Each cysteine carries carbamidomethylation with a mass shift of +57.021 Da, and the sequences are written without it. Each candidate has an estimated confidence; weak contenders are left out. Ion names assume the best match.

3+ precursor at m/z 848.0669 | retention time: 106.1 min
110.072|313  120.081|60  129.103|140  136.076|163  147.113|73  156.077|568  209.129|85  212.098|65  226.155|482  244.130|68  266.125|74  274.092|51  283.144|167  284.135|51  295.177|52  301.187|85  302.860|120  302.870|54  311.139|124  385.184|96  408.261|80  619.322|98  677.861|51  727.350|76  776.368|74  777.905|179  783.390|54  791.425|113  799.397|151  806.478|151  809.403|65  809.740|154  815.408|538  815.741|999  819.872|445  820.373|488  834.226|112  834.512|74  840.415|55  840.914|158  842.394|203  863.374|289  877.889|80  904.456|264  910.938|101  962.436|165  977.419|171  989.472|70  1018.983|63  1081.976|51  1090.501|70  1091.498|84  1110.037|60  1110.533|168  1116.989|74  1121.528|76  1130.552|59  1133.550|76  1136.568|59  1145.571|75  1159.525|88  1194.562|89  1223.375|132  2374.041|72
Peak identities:
- 110.072: immonium H
- 136.076: immonium Y
- 156.077: y1
- 209.129: b2-NH3
- 226.155: b2
- 266.125: y2-H2O
- 284.135: y2
- 295.177: b3-H3PO4
- 385.184: y3
- 408.261: b4-H3PO4
- 619.322: b5
- 677.861: b13-H3PO4(2+)
- 783.390: b14(2+)
- 791.425: b15-H3PO4(2+)
- 806.478: b8-H3PO4
- 815.408: precursor-H3PO4(3+)
- 815.741: precursor-H3PO4(3+) iso1
- 819.872: y14(2+)
- 820.373: y14(2+) iso1
- 840.415: b15(2+)
- 842.394: precursor-NH3(3+)
- 863.374: y7
- 904.456: b8
- 962.436: y17(2+)
- 977.419: y8
- 1018.983: y18(2+)
- 1090.501: y9
- 1091.498: y9 iso1
- 1110.037: y20-H3PO4(2+)
- 1121.528: b20-NH3(2+)
- 1130.552: b10
Plausible peptides:
#1 KPS(ph)LIGLDPEQGHLNPMSYTQH (0.99)
Mods: phosphorylation on S3
Explained intensity: 67%
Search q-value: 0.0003
Organism: Homo sapiens
Neutral mass: 2541.179 Da
Residues the ladder does not order: K1-P2, S3-L4, G6-D8, P9-E10, Q11-H13, P16-Y19

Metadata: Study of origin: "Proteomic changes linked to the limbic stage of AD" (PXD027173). The sample under study is from Homo sapiens. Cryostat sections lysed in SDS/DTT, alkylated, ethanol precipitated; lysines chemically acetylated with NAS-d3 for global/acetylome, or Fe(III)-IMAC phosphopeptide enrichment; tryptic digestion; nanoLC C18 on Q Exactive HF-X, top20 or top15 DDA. Sample details: material: brain tissue, entorhinal cortex; clinical group: Alzheimer's disease (Braak stage III-IV); extract: Fe(III)-IMAC phosphopeptide enrichment. Peptides were produced with trypsin as the protease. Fragmentation was carried out by HCD.